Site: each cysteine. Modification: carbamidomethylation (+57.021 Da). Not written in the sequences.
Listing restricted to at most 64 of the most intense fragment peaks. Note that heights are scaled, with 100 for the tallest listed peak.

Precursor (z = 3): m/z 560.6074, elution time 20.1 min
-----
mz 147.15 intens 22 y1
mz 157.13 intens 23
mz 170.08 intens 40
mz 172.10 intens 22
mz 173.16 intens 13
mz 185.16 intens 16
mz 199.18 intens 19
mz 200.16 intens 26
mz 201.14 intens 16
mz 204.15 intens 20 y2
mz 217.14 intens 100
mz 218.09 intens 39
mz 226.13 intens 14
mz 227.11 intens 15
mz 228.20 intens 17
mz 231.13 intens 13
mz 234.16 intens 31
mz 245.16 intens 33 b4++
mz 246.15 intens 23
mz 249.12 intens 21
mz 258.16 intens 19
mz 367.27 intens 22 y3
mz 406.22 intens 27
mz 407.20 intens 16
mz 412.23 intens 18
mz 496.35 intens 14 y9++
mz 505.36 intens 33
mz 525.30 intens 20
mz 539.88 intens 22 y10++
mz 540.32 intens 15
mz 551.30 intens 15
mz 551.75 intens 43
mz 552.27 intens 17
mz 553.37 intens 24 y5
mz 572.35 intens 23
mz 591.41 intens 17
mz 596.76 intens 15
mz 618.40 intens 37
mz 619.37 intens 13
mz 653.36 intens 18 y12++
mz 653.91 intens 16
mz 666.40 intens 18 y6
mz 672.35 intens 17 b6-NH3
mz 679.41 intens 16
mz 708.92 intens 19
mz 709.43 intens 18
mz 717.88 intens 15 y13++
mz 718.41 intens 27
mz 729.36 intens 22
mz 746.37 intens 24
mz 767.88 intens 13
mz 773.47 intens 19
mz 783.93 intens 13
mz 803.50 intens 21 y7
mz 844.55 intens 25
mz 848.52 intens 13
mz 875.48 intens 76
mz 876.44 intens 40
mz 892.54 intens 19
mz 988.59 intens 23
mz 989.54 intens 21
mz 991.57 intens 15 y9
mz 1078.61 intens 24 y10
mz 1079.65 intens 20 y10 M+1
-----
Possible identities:
  NMENLSSTHISVYGK, 0.99
Molecular formula: C71H114N20O25S | Share of listed intensity explained: 21% | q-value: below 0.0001 | Protein's organism: Nitrosopumilus maritimus | Order not shown by the fragments: N1-M2, S7-T8, S11-V12

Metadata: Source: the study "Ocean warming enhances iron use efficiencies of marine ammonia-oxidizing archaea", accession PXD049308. The sample comes from Nitrosopumilus maritimus SCM1. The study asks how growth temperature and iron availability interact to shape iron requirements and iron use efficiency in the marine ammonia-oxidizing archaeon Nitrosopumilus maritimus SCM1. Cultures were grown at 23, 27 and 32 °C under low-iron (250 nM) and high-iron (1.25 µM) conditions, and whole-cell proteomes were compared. The sample: strain: SCM1; material: whole cells; medium: trace metal clean medium with 1 mM ammonia. Enzyme: trypsin. Tandem mass spectra were obtained on Orbitrap Fusion. MS2 resolution: low (0.5 m/z tolerance).